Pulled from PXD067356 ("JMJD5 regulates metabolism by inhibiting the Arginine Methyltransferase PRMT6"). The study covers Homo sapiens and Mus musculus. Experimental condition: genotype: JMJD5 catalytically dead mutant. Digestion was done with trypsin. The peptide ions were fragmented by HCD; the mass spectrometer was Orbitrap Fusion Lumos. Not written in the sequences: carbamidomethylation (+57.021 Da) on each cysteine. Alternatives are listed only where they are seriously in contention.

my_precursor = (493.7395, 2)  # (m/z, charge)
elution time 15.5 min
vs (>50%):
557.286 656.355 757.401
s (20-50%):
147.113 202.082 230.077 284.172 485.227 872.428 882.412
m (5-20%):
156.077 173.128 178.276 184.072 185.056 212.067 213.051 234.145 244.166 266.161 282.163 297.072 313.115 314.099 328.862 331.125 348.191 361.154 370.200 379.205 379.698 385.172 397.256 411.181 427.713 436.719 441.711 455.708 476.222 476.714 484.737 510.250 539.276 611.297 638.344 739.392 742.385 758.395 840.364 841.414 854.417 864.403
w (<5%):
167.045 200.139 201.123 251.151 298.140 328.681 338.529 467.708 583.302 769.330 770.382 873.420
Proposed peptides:
1. NDTVCIHK - 0.99
Modified residues: only the fixed ones
Elemental formula: C40H67N13O14S
Error: -0.7 ppm
Intensity explained: 72%
Taxon: Homo sapiens
Measured neutral mass: 985.464 Da
Order taken from the database: none
Fragment matches:
y6	757.401
y4	557.286
y5	656.355
y2	284.172
b2	230.077
y7	872.428
a2	202.082
y1	147.113
p-17^2	485.227
y2-18	266.161
b3-18	313.115
y7^2	436.719
y6^2	379.205
y3	397.256
y6-18^2	370.200
b3	331.125
y7-18^2	427.713
CIH internal	411.181
TV-28 internal	173.128
y6-18	739.392
y4-18	539.276
b2-17	213.051
p-18^2	484.737
b2-18	212.067
VCIH internal	510.250
b3-17	314.099
y7-18	854.417
TVC internal	361.154
b7	840.364
TV internal	201.123
IH internal	251.151
y5^2	328.681